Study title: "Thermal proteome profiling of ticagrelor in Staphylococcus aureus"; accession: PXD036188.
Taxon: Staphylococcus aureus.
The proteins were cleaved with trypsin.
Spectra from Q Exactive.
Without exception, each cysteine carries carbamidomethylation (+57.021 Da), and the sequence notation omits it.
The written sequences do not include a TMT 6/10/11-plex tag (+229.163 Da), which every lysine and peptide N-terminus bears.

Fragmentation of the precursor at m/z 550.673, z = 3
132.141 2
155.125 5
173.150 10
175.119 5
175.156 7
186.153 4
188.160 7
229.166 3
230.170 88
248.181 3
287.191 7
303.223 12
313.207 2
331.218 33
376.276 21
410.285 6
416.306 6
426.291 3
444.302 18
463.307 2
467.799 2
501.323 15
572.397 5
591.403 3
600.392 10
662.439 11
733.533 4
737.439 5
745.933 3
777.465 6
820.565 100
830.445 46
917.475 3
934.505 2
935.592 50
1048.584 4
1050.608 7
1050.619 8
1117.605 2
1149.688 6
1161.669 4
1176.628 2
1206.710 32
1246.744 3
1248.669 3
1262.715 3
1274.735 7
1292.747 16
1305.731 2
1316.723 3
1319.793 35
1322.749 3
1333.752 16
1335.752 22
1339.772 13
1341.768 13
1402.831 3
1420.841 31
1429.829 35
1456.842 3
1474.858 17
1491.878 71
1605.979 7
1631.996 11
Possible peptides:
1. TLGVDDSKK (confidence 99%)
Molecular formula: C64[13C]12H131N14[15N]3O22; Calculated monoisotopic mass: 1648.9968 Da; Bond coverage: 8 of 8; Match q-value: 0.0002; Protein: Ribonuclease HIII (rnhC, Q99UW5); Position in protein: 129-137; Species: Staphylococcus aureus
Peak labels:
intact tag	230.170
a1	303.223
b1	331.218
y1	376.276
a2	416.306
b2-H2O	426.291
b2	444.302
b3	501.323
a4	572.397
b4	600.392
y2	733.533
y3	820.565
b6	830.445
b7	917.475
y4	935.592
y5	1050.619
y6	1149.688
y7	1206.710
a8	1246.744
b8	1274.735
y8	1319.793